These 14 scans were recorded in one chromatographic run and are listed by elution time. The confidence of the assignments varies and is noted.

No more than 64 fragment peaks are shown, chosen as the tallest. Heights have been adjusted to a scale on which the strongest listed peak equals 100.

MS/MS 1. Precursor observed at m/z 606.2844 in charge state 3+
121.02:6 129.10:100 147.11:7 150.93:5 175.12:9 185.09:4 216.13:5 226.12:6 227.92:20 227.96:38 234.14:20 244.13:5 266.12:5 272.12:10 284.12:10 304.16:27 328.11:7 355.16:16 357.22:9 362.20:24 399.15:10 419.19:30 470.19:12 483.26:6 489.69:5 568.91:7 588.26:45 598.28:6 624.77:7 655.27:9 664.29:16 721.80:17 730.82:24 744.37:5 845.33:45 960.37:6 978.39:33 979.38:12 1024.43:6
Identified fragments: y1 = 175.12, y2 = 304.16, y3 = 419.19, y7 = 978.39, y7++ = 489.69, y10++ = 624.77, y12++ = 730.82, b3 = 357.22, y7-H2O = 960.37, y12-H2O++ = 721.80, int(PDA) = 284.12, int(DPD) = 328.11, int(PDAA) = 355.16, int(PDAAK) = 483.26
Likeliest peptide: IKDPDAAKPEDW(diox)DER, probability 35%

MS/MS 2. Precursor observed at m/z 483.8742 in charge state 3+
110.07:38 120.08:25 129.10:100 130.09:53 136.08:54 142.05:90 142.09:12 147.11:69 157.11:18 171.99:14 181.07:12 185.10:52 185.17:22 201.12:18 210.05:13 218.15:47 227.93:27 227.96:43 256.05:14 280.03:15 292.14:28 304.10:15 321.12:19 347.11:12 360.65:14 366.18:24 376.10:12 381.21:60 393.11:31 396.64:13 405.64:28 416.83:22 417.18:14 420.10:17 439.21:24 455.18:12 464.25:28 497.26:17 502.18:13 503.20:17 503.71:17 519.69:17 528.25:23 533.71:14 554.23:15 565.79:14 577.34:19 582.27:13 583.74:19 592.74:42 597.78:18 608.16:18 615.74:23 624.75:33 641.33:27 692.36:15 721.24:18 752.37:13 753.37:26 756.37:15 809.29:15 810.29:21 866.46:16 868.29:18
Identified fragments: y1 = 147.11, y2 = 218.15, y3 = 381.21, y4 = 528.25, y5 = 641.33, y6 = 756.37, b3++ = 210.05, b6 = 809.29, y1-H2O = 129.10, y1-NH3 = 130.09, y2-NH3 = 201.12, y4-CH4SO = 464.25, y5-CH4SO = 577.34, y6-CH4SO = 692.36, b6-NH3++ = 396.64, H immonium = 110.07, F immonium = 120.08, Y immonium = 136.08
Likeliest peptide: LDHKFDLM(ox)YAK with an iron(III) ion in place of three protons (+52.911 Da); the site is not settled, probability 90%

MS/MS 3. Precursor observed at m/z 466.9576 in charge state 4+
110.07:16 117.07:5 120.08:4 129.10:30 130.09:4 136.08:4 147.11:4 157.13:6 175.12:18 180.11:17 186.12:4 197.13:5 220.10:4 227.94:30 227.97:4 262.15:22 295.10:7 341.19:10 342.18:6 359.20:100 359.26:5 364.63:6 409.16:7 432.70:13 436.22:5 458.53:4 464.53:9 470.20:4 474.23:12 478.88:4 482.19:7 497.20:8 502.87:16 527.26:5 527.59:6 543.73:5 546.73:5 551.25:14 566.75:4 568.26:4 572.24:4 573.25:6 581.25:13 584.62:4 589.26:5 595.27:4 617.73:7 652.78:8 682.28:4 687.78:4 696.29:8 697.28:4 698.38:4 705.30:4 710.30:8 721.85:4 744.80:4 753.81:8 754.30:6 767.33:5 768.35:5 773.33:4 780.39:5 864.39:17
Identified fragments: y1 = 175.12, y2 = 262.15, y3 = 359.20, y3++ = 180.11, y4 = 474.23, y5 = 589.26, y7 = 773.33, b4 = 436.22, b5 = 551.25, b7++ = 409.16, b9++ = 546.73, b12++ = 696.29, b12+++ = 464.53, b13++ = 753.81, b13+++ = 502.87, y3-H2O = 341.19, y3-NH3 = 342.18, y5-NH3 = 572.24, b10-H2O++ = 581.25, b12-NH3++ = 687.78, b13-H2O++ = 744.80, a2 = 117.07, int(GK) = 186.12, F immonium = 120.08, Y immonium = 136.08
Likeliest peptide: SGKYDLDFKSPDDPSR plus a calcium ion in place of two protons (+37.947 Da), site not determined, probability 90%

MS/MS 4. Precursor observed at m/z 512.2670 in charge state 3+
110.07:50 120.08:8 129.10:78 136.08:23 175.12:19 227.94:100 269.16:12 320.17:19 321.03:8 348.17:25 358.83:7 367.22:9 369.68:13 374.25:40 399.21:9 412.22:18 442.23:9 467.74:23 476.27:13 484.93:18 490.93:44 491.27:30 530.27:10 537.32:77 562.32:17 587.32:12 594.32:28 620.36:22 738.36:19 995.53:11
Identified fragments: y1 = 175.12, y3 = 374.25, y4 = 537.32, y4++ = 269.16, y8++ = 530.27, y9++ = 594.32, b3 = 348.17, b4 = 476.27, b6 = 738.36, b6++ = 369.68, y5-CH4SO = 620.36, y8-CH4SO = 995.53, y9-CH4SO++ = 562.32, a3 = 320.17, H immonium = 110.07, F immonium = 120.08, Y immonium = 136.08
Likeliest peptide: LD(-h2o)HKFDLM(ox)YAKR, probability 85%
Calculated mass: 1533.7762 Da; Explained intensity: 53%; Backbone bonds with an ion: 6 of 11

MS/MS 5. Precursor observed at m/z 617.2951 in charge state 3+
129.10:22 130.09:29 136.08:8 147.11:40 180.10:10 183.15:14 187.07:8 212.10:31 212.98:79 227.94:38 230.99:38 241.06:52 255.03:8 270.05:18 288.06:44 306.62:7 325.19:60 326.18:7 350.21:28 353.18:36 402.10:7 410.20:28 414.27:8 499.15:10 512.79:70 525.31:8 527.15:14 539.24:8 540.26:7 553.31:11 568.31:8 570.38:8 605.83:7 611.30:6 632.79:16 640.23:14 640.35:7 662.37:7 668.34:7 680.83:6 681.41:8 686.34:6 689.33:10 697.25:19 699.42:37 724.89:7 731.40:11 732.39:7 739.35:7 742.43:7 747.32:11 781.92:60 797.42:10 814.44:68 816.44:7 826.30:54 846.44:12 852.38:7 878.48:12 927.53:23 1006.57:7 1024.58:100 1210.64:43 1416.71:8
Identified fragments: nothing assigned
Likeliest peptide: none found

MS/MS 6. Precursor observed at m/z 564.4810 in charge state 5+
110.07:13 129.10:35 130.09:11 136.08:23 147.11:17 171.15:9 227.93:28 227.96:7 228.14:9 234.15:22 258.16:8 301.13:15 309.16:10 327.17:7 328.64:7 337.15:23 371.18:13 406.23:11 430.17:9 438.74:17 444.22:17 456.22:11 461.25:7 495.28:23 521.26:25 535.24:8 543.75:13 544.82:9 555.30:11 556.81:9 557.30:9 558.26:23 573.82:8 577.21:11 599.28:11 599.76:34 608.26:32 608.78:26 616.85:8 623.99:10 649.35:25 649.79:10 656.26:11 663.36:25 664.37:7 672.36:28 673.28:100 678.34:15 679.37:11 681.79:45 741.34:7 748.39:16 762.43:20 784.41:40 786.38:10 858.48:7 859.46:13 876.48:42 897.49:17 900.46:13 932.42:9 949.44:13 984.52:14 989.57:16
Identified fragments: y1 = 147.11, y2 = 234.15, y4 = 406.23, y5 = 521.26, y6 = 649.35, y7 = 762.43, y8 = 876.48, y8++ = 438.74, y9 = 989.57, y9++ = 495.28, y10++ = 544.82, y12++ = 616.85, y13++ = 672.36, y17+++ = 623.99, y18+++ = 678.34, b2 = 258.16, b4 = 444.22, b5 = 558.26, b6 = 673.28, b6++ = 337.15, b7 = 786.38, b8 = 949.44, b9++ = 543.75, b10++ = 608.26, b11++ = 681.79, y1-H2O = 129.10, y1-NH3 = 130.09, y8-H2O = 858.48, y8-NH3 = 859.46, y13-H2O++ = 663.36, b6-NH3 = 656.26, b6-NH3++ = 328.64, b8-NH3 = 932.42, b9-NH3++ = 535.24, b10-H2O++ = 599.28, b10-NH3++ = 599.76, int(IN) = 228.14, int(YH) = 301.13, int(YHE) = 430.17, int(YHEM(ox)) = 577.21, H immonium = 110.07, Y immonium = 136.08
Likeliest peptide: TREGNDLYHEM(ox)IE(-h2o)SGVINLKDATSK, probability 75% or TREGNDLYHEM(ox)IES(-h2o)GVINLKDATSK, probability 10%
The site of the modification is ambiguous.

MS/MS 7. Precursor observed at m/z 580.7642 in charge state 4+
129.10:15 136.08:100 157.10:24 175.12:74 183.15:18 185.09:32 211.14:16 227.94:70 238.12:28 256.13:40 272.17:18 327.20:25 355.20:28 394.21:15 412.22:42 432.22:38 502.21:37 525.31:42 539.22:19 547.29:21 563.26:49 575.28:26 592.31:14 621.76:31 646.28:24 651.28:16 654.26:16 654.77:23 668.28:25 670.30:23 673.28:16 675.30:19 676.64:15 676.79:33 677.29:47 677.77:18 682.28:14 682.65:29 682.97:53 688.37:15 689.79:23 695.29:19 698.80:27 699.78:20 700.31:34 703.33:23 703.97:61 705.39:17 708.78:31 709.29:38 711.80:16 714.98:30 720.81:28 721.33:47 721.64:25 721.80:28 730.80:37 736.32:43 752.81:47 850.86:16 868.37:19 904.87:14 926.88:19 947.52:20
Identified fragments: y1 = 175.12, y3 = 432.22, y4 = 563.26, y6 = 721.33, y7 = 868.37, y13++ = 752.81, y16++ = 926.88, b2 = 211.14, b6 = 525.31, b7 = 688.37, y6-H2O = 703.33, y12-H2O++ = 695.29, y13-CH4SO++ = 720.81, a2 = 183.15, int(PSA-H2O) = 238.12, int(PSA) = 256.13, int(PSAV) = 355.20, int(PSAVG) = 412.22, int(PSAVGY) = 575.28, Y immonium = 136.08
Likeliest peptide: IPSAVGYQPTLATDM(ox)GTMQER + a calcium ion in place of two protons (+37.947 Da) (site open), probability 90%

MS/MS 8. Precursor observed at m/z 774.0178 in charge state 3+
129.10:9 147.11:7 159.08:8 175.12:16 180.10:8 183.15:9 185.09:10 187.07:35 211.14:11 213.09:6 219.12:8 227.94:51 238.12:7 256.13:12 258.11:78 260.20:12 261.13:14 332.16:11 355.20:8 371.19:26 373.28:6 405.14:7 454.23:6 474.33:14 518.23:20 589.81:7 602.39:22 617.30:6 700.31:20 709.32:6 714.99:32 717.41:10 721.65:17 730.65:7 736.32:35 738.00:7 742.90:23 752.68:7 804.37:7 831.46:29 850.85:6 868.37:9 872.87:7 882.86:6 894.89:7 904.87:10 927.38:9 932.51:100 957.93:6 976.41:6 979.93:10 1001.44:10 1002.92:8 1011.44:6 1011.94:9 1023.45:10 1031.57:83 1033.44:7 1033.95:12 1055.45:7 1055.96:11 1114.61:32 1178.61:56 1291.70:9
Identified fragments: y1 = 175.12, y7 = 868.37, y17++ = 976.41, y18++ = 1011.94, y19++ = 1055.45, y20+++ = 736.32, b2 = 211.14, y7-CH4SO = 804.37, y18-H2O++ = 1002.92, y19-CH4SO++ = 1023.45, a2 = 183.15, prec-CH4SO+++ = 752.68, y19++ M+1 = 1055.96
Likeliest peptide: IPSAVGYQPTLATDM(ox)GTMQER + a potassium ion in place of a proton (+37.956 Da) (site open), probability 15% or IPSAVGYQPTLATDMGTM(ox)QER with a potassium ion in place of a proton (+37.956 Da); the site is not settled, probability 10%
The site of the modification is ambiguous.

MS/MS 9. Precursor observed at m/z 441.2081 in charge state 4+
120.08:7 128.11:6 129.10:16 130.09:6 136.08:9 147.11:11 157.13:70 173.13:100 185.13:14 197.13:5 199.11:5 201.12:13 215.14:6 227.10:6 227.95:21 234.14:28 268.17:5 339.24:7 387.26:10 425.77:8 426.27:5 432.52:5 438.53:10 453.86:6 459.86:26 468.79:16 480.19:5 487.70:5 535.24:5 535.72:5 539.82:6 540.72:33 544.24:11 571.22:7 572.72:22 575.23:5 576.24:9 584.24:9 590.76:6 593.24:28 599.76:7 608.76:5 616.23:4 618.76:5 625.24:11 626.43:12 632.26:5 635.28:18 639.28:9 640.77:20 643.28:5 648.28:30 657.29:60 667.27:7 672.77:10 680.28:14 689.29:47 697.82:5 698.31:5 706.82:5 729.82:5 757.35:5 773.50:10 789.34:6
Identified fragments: y1 = 147.11, y2 = 234.14, y5 = 643.28, y10++ = 640.77, y11++ = 689.29, y13++ = 789.34, b2 = 185.13, y1-H2O = 129.10, y1-NH3 = 130.09, y10-CH4SO++ = 608.76, y10-NH3++ = 632.26, y11-CH4SO++ = 657.29, y11-H2O++ = 680.28, y12-H2O++ = 729.82, y13-CH4SO++ = 757.35, b3-H2O = 268.17, a2 = 157.13, F immonium = 120.08
Likeliest peptide: ALTVPELTQQM(ox)FDSK + a calcium ion in place of two protons (+37.947 Da) (site open), probability 40%

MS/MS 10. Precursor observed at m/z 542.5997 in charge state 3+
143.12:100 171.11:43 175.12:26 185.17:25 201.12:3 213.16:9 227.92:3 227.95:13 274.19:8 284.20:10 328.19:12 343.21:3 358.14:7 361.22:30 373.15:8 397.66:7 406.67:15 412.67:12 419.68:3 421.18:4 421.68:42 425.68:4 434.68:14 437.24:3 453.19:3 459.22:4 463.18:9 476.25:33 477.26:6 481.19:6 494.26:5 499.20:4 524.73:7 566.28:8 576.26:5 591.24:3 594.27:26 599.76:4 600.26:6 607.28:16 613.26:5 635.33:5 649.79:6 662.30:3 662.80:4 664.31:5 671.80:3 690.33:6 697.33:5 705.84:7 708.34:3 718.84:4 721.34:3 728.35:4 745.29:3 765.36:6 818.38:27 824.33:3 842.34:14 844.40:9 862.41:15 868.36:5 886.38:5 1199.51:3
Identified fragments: y1 = 175.12, y2 = 274.19, y3 = 361.22, y4 = 476.25, y5 = 607.28, y6 = 708.34, y7 = 765.36, y8 = 862.41, y12++ = 671.80, b2 = 171.11, b3 = 284.20, b6 = 635.33, y3-H2O = 343.21, y4-NH3 = 459.22, y6-H2O = 690.33, y8-H2O = 844.40, y11-H2O++ = 613.26, a2 = 143.12, int(VL-CO) = 185.17, int(VL) = 213.16, int(VD(al)LE) = 481.19
Likeliest peptide: AVLVDLEPGTMDSVR plus an aluminium ion in place of three protons (+23.958 Da), site not determined, probability 90%

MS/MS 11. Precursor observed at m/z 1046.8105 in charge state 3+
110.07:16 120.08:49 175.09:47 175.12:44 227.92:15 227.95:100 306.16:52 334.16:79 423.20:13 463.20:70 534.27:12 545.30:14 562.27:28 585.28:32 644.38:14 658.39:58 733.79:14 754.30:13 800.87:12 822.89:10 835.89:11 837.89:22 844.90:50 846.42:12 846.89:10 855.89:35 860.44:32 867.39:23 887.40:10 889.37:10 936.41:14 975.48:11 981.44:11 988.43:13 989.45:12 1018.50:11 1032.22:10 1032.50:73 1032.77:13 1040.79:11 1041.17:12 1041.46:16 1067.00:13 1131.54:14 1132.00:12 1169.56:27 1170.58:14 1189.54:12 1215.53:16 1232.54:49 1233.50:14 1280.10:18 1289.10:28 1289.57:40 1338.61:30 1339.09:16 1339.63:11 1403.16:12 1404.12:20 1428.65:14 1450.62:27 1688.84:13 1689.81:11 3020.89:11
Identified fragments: y1 = 175.12, y4 = 545.30, y5 = 658.39, y7 = 860.44, y8 = 975.48, y9 = 1032.50, y10 = 1169.56, y10++ = 585.28, y15++ = 844.90, y22++ = 1232.54, y24++ = 1338.61, b2 = 334.16, b3 = 463.20, b4 = 562.27, b12 = 1450.62, y15-H2O++ = 835.89, a2 = 306.16, a4 = 534.27, prec-H2O+++ = 1040.79, int(HGID) = 423.20, H immonium = 110.07, F immonium = 120.08
Likeliest peptide: FWEVISDEHGIDPTGTYHGDSDLQLER with a sodium ion in place of a proton (+21.982 Da) (unlocalised), probability 40%

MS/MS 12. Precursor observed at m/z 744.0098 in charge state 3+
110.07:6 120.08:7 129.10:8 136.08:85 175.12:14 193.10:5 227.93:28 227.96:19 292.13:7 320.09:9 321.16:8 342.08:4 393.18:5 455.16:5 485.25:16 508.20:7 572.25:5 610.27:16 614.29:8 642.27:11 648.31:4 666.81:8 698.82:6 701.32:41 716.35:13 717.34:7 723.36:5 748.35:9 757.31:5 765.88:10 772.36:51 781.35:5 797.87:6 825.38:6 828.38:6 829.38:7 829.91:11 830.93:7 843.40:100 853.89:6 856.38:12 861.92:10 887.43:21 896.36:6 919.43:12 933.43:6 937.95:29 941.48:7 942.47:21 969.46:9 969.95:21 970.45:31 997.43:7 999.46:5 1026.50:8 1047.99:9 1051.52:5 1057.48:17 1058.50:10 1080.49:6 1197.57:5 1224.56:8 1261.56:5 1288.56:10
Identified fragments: nothing assigned
Likeliest peptide: no reliable match

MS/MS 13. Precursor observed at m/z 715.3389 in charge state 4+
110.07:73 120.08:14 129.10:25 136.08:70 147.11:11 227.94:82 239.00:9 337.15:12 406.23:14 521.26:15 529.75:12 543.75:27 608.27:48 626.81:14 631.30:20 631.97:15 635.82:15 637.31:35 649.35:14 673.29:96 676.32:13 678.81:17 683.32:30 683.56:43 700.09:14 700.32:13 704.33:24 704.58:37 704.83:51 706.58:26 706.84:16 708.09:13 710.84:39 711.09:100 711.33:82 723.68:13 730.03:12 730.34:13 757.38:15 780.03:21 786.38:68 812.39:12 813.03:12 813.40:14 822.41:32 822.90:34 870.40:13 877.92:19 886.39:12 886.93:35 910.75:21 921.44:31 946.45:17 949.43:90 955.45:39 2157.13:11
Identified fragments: y1 = 147.11, y4 = 406.23, y5 = 521.26, y6 = 649.35, y15++ = 822.41, y16++ = 886.93, y17++ = 955.45, y17+++ = 637.31, b6 = 673.29, b6++ = 337.15, b7 = 786.38, b8 = 949.43, b9++ = 543.75, b10++ = 608.27, b12++ = 730.34, b20+++ = 780.03, y1-H2O = 129.10, y15-H2O++ = 813.40, y16-H2O++ = 877.92, y17-H2O++ = 946.45, a8 = 921.44, prec-H2O++++ = 710.84, prec-NH3++++ = 711.09, H immonium = 110.07, Y immonium = 136.08
Likeliest peptide: TREGNDLYHEMIESGVINLKDATSK plus a calcium ion in place of two protons (+37.947 Da), site not determined, probability 40%

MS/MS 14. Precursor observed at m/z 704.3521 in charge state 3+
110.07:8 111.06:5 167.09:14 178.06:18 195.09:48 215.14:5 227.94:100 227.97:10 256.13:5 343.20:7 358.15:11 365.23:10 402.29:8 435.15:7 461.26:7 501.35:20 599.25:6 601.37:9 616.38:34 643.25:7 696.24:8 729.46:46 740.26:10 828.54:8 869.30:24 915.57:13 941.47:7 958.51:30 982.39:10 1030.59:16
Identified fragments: y3 = 402.29, y4 = 501.35, y5 = 616.38, y6 = 729.46, y6++ = 365.23, y7 = 828.54, y8 = 915.57, y9 = 1030.59, b2 = 195.09, b3 = 358.15, b7 = 740.26, b8 = 869.30, b8++ = 435.15, b9 = 982.39, a2 = 167.09, H immonium = 110.07
Likeliest peptide: GHYTEGAELVDSVLDVVRK + an aluminium ion in place of three protons (+23.958 Da) (site open), probability 90%

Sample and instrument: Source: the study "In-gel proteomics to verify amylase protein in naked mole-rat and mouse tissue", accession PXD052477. The study covers Mus musculus and Heterocephalus glaber. Experimental condition: extract: in-gel tryptic digest. Digestion was done with trypsin. Precursors were fragmented using HCD; instrument: Orbitrap Exploris 480.